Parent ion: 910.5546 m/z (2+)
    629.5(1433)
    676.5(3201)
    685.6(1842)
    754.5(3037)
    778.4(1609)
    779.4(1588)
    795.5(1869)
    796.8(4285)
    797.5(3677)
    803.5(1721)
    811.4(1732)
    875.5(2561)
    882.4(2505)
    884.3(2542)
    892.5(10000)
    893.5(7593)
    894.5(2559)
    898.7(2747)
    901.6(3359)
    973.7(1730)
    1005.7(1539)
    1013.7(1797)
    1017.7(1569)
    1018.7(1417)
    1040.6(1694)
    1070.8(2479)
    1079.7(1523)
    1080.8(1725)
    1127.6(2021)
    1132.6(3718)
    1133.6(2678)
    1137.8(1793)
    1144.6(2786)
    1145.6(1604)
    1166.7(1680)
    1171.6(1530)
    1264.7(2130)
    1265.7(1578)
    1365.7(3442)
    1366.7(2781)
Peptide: NINITK[+4.0251]DLLDLLVEAK[+4.0251], probability 0.99
Chemical formula: C81H134[2H]8N20O26
Monoisotopic mass: 1819.0906 Da
Bond coverage: 7 of 15
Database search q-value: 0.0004
Protein match: ATP-dependent RNA helicase DDX3X (DDX3X, O00571)
Protein's organism: Homo sapiens
Precursor neutral mass: 1819.095 Da
Order not fixed by the main ion series: N1-I2, N3-I4, L8-D10, L12-K16
Fragment assignments:
676.5,y6
1017.7,y9
1132.6,y10
1264.7,y11
1365.7,y12
796.8,y14++
803.5,b7
1144.6,b10
629.5,b11++
1127.6,b10-NH3
901.6,precursor-H2O++
1133.6,y10 isotope
1145.6,b10 isotope
1265.7,y11 isotope
1366.7,y12 isotope

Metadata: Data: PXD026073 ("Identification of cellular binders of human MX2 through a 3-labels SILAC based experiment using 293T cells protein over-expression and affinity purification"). organism=Homo sapiens. The sample: strain: 293T; material: cell lysate; extract: streptavidin affinity purification. Enzymatic digestion was performed using trypsin. The data come from LTQ Orbitrap Velos. Low-resolution MS/MS; allow 0.5 m/z on fragment masses.